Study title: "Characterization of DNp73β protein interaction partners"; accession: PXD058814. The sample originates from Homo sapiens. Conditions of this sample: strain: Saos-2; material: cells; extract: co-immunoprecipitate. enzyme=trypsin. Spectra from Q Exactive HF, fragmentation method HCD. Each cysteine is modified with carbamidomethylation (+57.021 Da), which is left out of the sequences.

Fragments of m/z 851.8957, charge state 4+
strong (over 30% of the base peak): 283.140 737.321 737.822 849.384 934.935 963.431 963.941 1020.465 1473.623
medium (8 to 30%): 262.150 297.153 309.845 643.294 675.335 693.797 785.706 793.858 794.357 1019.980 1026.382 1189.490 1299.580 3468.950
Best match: ISENSYSLDDLEIGPGQLSSSTFDSEKNESR
Confidence: 0.90
Modified residues: none
Molecular formula: C142H222N38O59
Calculated mass: 3403.5539 Da
Error: -0.1 ppm
Protein: LIM domain and actin-binding protein 1 (LIMA1, Q9UHB6)
Protein positions: 224-254
Observed mass: 3403.554 Da
Peak identities: y2 (262.150); internal-PGQ (283.140); y12^2 (693.797); y13^2 (737.321); y13^2 iso1 (737.822); y14^2 (793.858); y14^2 iso1 (794.357); y15-17^2 (849.384); y17^2 (934.935); y18^2 (963.431); y18^2 iso1 (963.941); y19^2 (1019.980); y11 (1299.580); y13 (1473.623)